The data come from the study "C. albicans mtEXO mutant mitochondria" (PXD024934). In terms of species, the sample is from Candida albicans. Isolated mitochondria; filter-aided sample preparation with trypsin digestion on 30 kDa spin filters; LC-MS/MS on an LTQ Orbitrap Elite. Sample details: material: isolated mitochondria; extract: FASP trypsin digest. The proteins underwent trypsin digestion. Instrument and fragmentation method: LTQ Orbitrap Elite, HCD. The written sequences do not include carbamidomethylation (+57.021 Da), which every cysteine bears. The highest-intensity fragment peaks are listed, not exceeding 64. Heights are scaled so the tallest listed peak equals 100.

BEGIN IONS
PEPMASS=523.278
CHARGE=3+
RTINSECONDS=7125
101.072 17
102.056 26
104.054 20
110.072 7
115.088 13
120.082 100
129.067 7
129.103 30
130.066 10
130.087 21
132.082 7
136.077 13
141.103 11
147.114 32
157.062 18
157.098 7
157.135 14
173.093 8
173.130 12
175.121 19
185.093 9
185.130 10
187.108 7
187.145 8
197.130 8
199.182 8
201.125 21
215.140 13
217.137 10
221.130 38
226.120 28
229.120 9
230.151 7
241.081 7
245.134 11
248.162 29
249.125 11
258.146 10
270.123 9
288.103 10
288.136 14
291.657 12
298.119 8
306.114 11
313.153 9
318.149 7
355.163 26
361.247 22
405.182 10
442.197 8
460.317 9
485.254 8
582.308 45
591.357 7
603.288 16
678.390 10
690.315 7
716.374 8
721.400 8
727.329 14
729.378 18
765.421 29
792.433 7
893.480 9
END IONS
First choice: TFSPQEISSMVLTK
How sure: 90%
Also possible: nothing close
Mods: none | Calculated mass: 1566.7963 Da | Intensity explained: 51% | Cleavages seen: 9 of 13 | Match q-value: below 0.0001 | Source protein: Hsp70 chaperone Ssb (SSB1, Q5A397) | Location: 115-128 | Species: Candida albicans
Annotated peaks: 120.082 [Imm-F] | 221.130 [a2] | 147.114 [y1] | 129.103 [y1-H2O] | 248.162 [y2] | 765.421 [y7] | 355.163 [internal PQE] | 102.056 [Imm-E] | 361.247 [y3] | 130.087 [y1-NH3] | 104.054 [Imm-M] | 101.072 [Imm-Q] | 306.114 [internal SSM] | 249.125 [b2] | 288.103 [internal SSM-H2O] | 678.390 [y6] | 405.182 [internal SSMV] | 313.153 [internal SPQ] | 460.317 [y4] | 442.197 [internal SPQE] | 230.151 [y2-H2O] | 318.149 [b3-H2O] | 591.357 [y5] | 690.315 [b6]